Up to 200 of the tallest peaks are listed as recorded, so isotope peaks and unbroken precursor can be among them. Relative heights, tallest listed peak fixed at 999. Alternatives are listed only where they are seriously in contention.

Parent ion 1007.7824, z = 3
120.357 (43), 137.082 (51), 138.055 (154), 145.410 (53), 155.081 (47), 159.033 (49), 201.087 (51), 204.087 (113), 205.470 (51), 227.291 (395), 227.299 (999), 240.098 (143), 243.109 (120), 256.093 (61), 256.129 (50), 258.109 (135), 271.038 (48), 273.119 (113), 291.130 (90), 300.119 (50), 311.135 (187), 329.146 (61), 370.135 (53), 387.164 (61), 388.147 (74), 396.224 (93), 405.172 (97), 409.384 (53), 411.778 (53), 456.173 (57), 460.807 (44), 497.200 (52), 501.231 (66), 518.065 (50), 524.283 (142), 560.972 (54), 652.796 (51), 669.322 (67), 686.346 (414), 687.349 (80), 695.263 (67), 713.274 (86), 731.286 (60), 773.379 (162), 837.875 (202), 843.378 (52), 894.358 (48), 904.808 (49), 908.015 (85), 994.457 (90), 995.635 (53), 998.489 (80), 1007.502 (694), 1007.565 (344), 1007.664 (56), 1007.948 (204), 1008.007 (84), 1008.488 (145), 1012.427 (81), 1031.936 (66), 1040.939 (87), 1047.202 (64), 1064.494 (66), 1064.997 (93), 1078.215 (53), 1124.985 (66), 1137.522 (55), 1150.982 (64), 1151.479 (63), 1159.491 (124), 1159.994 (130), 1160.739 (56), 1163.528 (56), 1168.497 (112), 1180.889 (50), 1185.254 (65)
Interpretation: EQAEGSEPTSGTEGPEHSVNGPASPALNQGS (90%)
Mods: none; Calculated monoisotopic mass: 3020.3231 Da; Explained intensity: 37%; Bond coverage: 9 of 30; Neutral mass: 3020.325 Da; Order not fixed by the main ion series: E1-Q2, E4-E7, P8-N20, P22-A23, P25-L27, Q29-S31
Fragment annotation: y7 = 686.346; b3-H2O = 311.135; y8 = 773.379; b2-H2O = 240.098; internal PALNQ = 524.283; b2 = 258.109; b24-H2O++ M+1 = 1159.994; b24-H2O++ = 1159.491; y3-H2O = 273.119; b24++ = 1168.497; y4 = 405.172; internal PALN = 396.224; y3 = 291.130; y21-H2O++ = 994.457; b21++ = 1040.939; b7-H2O = 713.274; b20++ = 1012.427; y11 = 998.489; y7 M+1 = 687.349; y4-NH3 = 388.147; y7-NH3 = 669.322; b21-H2O++ = 1031.936; y5-NH3 = 501.231; b23++ = 1124.985; b3 = 329.146; y4-H2O = 387.164; b7 = 731.286; y24-NH3++ = 1137.522; b5-H2O = 497.200; internal PAS = 256.129

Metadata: Organism(s): Homo sapiens. Protein cleavage by trypsin. Peptides were fragmented with HCD and the spectra were recorded on Orbitrap Exploris 480.